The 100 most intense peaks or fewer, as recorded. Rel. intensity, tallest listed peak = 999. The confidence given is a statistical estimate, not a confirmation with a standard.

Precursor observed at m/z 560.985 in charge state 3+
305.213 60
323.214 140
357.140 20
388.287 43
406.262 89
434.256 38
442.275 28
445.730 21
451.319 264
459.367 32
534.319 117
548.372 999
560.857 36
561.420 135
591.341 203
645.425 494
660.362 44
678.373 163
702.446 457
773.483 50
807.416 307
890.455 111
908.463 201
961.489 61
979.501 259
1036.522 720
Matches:
1. [TMTpro]-TQGSETAGPPK[TMTpro] 99%
PTMs: a TMTpro tag on the N-terminus and a TMTpro tag on K11
Monoisotopic mass: 1679.9339 Da
Backbone bonds with an ion: 10 of 10
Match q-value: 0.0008
Source protein: Surfeit locus protein 6 (SURF6, O75683)
Species: Homo sapiens
Observed mass: 1679.933 Da
Explained peaks:
- 548.372: y2
- 1036.522: b8
- 645.425: y3
- 702.446: y4
- 807.416: b5
- 451.319: y1
- 979.501: b7
- 591.341: b3
- 908.463: b6
- 678.373: b4
- 323.214: y3++
- 534.319: b2
- 890.455: b6-H2O
- 406.262: b1
- 961.489: b7-H2O
- 305.213: intact tag
- 773.483: y5
- 660.362: b4-H2O

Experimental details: The sample comes from Homo sapiens. Sample details: run type: fraction series; extract: whole proteome (no phospho-enrichment); tmt channels: vehicle (DMSO) or ALK inhibitor (AL1), monoculture or coculture with fibroblasts, 4 replicates each; fraction: 11. The digest was prepared with trypsin. The data come from Q Exactive.